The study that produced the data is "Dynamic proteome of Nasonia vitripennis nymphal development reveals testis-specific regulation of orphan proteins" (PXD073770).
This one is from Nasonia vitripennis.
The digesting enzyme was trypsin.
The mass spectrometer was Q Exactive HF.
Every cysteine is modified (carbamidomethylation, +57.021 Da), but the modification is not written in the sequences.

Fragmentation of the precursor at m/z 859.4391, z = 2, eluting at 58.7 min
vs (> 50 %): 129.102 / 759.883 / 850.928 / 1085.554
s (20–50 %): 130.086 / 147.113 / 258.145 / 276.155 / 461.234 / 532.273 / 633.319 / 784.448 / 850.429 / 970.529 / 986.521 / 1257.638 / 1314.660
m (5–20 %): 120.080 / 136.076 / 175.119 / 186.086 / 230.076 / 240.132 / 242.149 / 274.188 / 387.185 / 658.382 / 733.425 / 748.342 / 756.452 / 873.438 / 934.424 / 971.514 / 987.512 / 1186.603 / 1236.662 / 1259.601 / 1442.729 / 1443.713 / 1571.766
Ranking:
- GPIRFNVWDTAGQEK	confident, 99%
Monoisotopic mass: 1716.8584 Da
Explained intensity: 67%
Bond coverage: 8 of 14
Stretches of unproven order: G1-V7
What each peak is: b9 = 1085.55 | y1-H2O = 129.10 | precursor-NH3++ = 850.93 | y6 = 633.32 | y4 = 461.23 | y1 = 147.11 | y2-H2O = 258.15 | precursor-H2O++ = 850.43 | b7 = 784.45 | y2 = 276.16 | b11 = 1257.64 | y1-NH3 = 130.09 | b12 = 1314.66 | y5 = 532.27 | b8 = 970.53 | b13 = 1442.73 | a7 = 756.45 | y8 = 934.42 | b10 = 1186.60 | b14 = 1571.77 | y7 = 748.34 | F immonium = 120.08 | GQ internal = 186.09 | y3-NH3 = 387.19